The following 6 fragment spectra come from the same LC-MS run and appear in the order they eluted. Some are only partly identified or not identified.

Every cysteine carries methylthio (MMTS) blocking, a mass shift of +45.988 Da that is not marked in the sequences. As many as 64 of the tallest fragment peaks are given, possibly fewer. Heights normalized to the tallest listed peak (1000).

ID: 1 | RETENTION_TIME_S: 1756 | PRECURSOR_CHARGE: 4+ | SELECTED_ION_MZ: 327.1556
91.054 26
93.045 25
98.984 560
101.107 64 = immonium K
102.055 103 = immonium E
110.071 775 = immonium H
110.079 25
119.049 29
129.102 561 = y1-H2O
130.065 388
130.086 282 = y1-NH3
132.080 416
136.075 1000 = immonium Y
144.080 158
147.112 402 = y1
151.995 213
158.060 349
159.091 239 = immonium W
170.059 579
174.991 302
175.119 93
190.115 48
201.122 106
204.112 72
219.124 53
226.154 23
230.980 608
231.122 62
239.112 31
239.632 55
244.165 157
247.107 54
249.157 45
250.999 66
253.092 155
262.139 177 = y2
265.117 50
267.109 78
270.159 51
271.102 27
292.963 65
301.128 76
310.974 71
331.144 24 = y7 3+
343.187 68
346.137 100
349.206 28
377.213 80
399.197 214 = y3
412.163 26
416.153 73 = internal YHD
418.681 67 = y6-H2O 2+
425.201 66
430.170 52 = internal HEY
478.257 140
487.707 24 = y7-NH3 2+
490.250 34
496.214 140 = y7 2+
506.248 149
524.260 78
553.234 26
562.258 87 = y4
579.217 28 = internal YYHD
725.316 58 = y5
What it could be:
  WKHEYYHDK: 99%
Formula: C62H80N16O16 | Monoisotopic mass: 1304.5938 Da | Precursor mass error: -0.4 ppm | Backbone bonds with an ion: 6 of 8 | Precursor neutral mass: 1304.593 Da

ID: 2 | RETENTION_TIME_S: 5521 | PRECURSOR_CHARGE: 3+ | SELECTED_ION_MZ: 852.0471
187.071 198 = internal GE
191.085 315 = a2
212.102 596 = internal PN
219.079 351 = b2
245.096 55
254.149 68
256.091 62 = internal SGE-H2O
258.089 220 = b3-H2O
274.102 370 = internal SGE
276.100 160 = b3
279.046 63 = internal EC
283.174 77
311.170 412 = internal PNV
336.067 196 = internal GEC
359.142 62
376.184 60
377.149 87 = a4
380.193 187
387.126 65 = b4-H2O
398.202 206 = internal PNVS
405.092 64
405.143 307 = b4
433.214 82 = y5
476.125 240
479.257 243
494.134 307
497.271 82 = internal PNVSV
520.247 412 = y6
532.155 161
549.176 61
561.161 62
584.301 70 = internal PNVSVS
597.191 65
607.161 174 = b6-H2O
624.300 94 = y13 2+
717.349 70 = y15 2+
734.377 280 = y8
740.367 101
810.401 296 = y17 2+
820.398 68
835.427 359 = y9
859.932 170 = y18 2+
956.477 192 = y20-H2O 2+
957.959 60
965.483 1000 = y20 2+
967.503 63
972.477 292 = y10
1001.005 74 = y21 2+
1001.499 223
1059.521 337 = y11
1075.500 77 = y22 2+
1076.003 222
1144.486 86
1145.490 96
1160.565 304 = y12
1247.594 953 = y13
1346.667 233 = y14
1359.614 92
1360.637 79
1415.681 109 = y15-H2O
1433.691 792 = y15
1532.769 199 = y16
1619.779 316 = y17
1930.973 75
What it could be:
  MSGECAPNVSVSVSTSHTTISGGGSR: 99%
Formula: C100H168N32O40S3 | Monoisotopic mass: 2553.1258 Da | Precursor mass error: -2.5 ppm | Backbone bonds with an ion: 18 of 25 | Precursor neutral mass: 2553.119 Da

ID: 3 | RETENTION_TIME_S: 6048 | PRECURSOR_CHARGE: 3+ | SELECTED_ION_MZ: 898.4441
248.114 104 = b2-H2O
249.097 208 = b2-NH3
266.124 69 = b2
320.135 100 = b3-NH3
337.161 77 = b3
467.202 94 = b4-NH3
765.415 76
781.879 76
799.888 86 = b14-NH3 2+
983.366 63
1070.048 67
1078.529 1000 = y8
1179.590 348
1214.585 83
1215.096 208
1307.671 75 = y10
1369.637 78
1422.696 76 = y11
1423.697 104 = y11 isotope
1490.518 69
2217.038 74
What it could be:
  QHAFAHIESHLDKTPSEYIQWR: 90%
Formula: C122H177N35O35 | Monoisotopic mass: 2692.3146 Da | Precursor mass error: -1.5 ppm | Backbone bonds with an ion: 5 of 21 | Precursor neutral mass: 2692.310 Da

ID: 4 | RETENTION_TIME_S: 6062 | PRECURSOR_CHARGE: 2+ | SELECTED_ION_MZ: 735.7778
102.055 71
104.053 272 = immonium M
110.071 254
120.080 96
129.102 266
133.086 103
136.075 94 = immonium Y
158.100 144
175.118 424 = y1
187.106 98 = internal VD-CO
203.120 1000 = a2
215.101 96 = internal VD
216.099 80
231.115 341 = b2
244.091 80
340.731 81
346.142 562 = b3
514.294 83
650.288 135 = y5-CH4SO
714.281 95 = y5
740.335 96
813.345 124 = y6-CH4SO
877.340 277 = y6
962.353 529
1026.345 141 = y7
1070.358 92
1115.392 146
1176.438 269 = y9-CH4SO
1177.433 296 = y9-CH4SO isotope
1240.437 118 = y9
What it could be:
  MVDVCYYNM(+15.99)DR: 99%
Formula: C60H91N15O20S4 | Monoisotopic mass: 1469.5448 Da | Precursor mass error: -2.5 ppm | Backbone bonds with an ion: 6 of 10 | Precursor neutral mass: 1469.541 Da

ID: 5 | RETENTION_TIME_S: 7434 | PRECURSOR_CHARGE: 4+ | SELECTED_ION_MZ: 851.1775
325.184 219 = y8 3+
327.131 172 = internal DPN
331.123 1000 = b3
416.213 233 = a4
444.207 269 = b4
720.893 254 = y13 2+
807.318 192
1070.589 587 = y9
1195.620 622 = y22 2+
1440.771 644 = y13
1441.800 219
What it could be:
  TDNIEDPNLSSNITFDGKPTATPSPFRPLEK: 60%
  other: 40%
Precursor neutral mass: 3400.681 Da

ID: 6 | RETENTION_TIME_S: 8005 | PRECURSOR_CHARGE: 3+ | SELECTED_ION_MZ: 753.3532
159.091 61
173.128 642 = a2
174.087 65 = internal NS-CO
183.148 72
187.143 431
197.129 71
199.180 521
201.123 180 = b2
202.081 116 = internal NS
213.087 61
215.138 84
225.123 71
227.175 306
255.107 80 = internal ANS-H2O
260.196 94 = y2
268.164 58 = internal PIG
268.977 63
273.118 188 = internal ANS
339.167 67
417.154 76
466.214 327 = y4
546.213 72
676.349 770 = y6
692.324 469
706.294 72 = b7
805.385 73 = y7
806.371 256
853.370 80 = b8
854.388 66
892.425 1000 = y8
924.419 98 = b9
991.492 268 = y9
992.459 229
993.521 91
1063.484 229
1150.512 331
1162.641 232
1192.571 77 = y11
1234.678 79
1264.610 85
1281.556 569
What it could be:
  SIEM(+15.99)TGAFAAANSVSEPIGCIK: 99%
Formula: C95H156N24O33S3 | Monoisotopic mass: 2257.0429 Da | Precursor mass error: -2.3 ppm | Backbone bonds with an ion: 11 of 21 | Precursor neutral mass: 2257.038 Da

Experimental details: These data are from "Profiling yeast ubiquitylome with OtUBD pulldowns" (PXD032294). Source species: Saccharomyces cerevisiae. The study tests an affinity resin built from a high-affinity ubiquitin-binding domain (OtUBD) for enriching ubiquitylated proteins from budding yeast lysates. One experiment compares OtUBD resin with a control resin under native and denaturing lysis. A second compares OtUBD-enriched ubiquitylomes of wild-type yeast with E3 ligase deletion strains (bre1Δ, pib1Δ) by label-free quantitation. The peptides come from proteins digested with trypsin. Acquisition was done on Q Exactive.